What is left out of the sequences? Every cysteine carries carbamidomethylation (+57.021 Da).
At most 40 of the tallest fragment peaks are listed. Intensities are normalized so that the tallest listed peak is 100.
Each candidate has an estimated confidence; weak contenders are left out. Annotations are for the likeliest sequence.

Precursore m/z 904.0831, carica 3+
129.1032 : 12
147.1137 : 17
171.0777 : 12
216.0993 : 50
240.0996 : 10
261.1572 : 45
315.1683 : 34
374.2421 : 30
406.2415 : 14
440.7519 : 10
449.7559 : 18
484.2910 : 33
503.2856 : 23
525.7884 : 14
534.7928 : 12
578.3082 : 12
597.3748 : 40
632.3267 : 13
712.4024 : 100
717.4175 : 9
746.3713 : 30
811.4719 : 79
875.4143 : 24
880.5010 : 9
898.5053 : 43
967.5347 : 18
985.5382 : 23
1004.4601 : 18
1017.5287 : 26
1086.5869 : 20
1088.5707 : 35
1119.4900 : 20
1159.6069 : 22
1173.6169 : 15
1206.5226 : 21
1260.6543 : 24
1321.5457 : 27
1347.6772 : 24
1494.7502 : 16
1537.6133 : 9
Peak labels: 147.1137 (y1), 261.1572 (y2), 374.2421 (y3), 503.2856 (y4), 632.3267 (y5), 746.3713 (y6), 875.4143 (y7), 1004.4601 (y8), 1119.4900 (y9), 1206.5226 (y10), 1321.5457 (y11), 1537.6133 (y13), 484.2910 (b4), 597.3748 (b5), 712.4024 (b6), 811.4719 (b7), 406.2415 (b7²⁺), 898.5053 (b8), 449.7559 (b8²⁺), 985.5382 (b9), 1086.5869 (b10), 1173.6169 (b11), 1260.6543 (b12), 129.1032 (y1-H2O), 880.5010 (b8-H2O), 440.7519 (b8-H2O²⁺), 967.5347 (b9-H2O), 534.7928 (b10-H2O²⁺), 578.3082 (b11-H2O²⁺)
Putative peptide: RDIVLDVSSTSSEDSDEENEELNK, 99%
PTMs: none | Precursor mass error: +6.4 ppm | Intensity explained: 75% | Bonds covered: 20 of 23 | Protein match: Protein SREK1IP1 (SREK1IP1, Q8N9Q2) | Residues: 38-61 | Protein's organism: Homo sapiens | Measured neutral mass: 2709.227 Da

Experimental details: The sample is from Homo sapiens. The proteins underwent trypsin digestion. Fragmentation was carried out by HCD.